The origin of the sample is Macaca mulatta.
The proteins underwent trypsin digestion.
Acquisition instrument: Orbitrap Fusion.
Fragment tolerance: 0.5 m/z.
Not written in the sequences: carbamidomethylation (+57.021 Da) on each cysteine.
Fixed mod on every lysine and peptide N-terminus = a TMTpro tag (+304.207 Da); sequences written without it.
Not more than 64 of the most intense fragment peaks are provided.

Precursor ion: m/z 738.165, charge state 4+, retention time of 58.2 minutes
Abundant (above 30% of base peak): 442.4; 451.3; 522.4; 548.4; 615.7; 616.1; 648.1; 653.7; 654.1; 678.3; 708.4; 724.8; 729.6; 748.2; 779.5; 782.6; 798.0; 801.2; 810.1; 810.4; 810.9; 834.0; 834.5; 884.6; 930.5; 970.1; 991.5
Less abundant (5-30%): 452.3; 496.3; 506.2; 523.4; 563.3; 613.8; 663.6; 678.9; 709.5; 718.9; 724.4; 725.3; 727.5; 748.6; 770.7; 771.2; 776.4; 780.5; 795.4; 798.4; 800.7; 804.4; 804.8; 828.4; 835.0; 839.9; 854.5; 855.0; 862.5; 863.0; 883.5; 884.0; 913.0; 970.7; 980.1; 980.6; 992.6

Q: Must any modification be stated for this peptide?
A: No, there is none to report.

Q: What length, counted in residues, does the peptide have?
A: Residue count: 18.

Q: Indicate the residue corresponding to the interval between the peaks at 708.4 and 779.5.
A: They sit 71.1 apart, and that matches alanine (A) (residue mass 71.0).

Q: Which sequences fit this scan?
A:
- HQTVLQNTEGKNPDAWAK (confident)

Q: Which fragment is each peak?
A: b_1 or b_5(2+) = 442.4; y_1 = 451.3; y_1 isotope = 452.3; y_6(2+) = 496.3; y_2 = 522.4; y_2 isotope = 523.4; b_7(2+) = 563.3; b_9(2+) = 678.3; y_3 = 708.4; y_3 isotope = 709.5; y_4 = 779.5; y_4 isotope = 780.5; y_9(2+) = 798.0; y_10(2+) = 862.5; b_5 = 883.5; y_11(2+) = 913.0; y_12(2+) = 970.1; b_12(2+) = 980.1; y_6 = 991.5; y_6 isotope = 992.6

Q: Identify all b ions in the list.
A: b5, b7, b9 and b12.